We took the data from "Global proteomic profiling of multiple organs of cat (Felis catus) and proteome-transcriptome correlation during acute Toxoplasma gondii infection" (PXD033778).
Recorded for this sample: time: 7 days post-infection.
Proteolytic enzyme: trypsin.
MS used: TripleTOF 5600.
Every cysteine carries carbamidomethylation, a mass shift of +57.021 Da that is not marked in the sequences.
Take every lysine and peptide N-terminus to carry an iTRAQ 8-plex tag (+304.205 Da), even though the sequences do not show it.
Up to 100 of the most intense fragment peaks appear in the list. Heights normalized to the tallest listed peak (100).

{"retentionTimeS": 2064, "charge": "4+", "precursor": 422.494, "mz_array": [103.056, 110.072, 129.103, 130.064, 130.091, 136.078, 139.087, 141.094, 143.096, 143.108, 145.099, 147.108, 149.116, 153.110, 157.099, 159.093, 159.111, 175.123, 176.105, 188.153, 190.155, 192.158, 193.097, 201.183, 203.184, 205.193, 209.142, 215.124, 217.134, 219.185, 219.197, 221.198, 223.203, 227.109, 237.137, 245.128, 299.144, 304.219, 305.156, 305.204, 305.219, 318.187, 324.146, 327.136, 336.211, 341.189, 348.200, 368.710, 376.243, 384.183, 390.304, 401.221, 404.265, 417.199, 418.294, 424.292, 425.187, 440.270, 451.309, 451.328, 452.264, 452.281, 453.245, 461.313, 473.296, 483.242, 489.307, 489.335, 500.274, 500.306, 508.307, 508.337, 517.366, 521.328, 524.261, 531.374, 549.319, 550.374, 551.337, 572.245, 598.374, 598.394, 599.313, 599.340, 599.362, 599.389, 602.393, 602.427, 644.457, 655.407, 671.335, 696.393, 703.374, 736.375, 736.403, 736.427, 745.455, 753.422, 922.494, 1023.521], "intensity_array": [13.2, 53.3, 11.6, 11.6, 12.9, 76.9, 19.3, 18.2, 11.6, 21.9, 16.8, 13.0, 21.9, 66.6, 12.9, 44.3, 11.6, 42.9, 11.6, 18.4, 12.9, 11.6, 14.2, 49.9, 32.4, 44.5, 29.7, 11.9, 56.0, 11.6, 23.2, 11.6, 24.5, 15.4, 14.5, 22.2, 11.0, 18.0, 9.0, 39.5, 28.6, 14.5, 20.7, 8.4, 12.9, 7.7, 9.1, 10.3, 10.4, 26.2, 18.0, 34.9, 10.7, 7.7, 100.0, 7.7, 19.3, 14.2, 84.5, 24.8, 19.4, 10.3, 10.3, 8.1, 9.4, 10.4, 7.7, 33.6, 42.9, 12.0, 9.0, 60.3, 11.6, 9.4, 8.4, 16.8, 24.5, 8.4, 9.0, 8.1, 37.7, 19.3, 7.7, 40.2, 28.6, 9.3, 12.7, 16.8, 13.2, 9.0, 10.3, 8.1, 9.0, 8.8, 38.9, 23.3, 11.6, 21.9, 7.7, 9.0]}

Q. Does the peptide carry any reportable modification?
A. Negative.

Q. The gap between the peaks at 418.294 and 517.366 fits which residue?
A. The separation is 99.072, consistent with valine (V) at residue mass 99.068.

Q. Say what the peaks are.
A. 401.221 [y3 +PER], 500.274 [y4 +V], 599.362 [y5 +V], 736.403 [y6 +H], 368.710 [y6(2+)], 922.494 [y7 +W], 1023.521 [y8 +T], 418.294 [b1 +L], 517.366 [b2 +V], 384.183 [y3-NH3], 390.304 [a1], 524.261 [int(TWHV)], 110.072 [immonium H], 159.093 [immonium W]

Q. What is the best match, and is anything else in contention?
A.
- LVFTWHVVPER: 0.99